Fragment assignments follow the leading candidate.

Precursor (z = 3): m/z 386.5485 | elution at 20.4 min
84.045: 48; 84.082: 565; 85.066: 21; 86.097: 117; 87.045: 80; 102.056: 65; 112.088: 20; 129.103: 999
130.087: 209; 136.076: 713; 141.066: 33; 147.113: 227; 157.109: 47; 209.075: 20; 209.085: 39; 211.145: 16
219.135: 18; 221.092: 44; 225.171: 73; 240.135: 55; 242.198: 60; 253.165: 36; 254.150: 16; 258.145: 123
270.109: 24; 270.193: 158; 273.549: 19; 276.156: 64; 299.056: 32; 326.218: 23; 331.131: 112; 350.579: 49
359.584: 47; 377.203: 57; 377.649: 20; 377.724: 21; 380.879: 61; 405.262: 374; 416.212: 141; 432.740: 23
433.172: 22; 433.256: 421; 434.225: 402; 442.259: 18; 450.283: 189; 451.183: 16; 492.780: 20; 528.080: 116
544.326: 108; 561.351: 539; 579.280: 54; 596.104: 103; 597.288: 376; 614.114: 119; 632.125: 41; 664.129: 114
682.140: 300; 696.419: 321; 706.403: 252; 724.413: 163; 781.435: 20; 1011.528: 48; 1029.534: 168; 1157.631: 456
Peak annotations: 147.113 is y1 +K, 276.156 is y2 +E, 377.203 is y3 +T, 434.225 is y4 +G, 597.288 is y5 +Y, 270.193 is b2 +RL, 433.256 is b3 +Y, 561.351 is b4 +K, 724.413 is b5 +Y, 781.435 is b6 +G, 1011.528 is b8 +TE, 129.103 is y1-H2O, 130.087 is y1-NH3, 258.145 is y2-H2O, 416.212 is y4-H2O, 579.280 is y5-H2O, 253.165 is b2-NH3, 544.326 is b4-NH3, 706.403 is b5-H2O, 432.740 is b7-H2O++, 242.198 is a2, 405.262 is a3, 696.419 is a5, 1157.631 is precursor, 221.092 is internal-YG, 451.183 is internal-YGTE, 84.045 is immonium E-H2O, 84.082 is immonium K-NH3, 86.097 is immonium L/I, 102.056 is immonium E, 112.088 is immonium R-NH3, 136.076 is immonium Y
Candidate: RLYKYGTEK
Estimated probability: 0.99
Modified residues: none
Chemical formula: C53H84N14O15
Calculated mass: 1156.6241 Da
Precursor error: -0.3 ppm
Bond coverage: 7 of 8
Neutral mass: 1156.624 Da

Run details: The specimen is from Homo sapiens. Survey of the MHC class I immunopeptidome of primary high-grade serous ovarian cancer tumors to find tumor-specific antigens, including those from non-exonic and aberrantly expressed sequences. Each tumor was analysed separately, with some tumors injected twice; there are no treatment or control groups. Conditions of this sample: material: ovarian tumor tissue; clinical group: high-grade serous ovarian carcinoma; extract: MHC class I immunoprecipitated peptides (W6/32). The peptides under study were measured in the absence of a protease digestion step. Recorded on Q Exactive HF.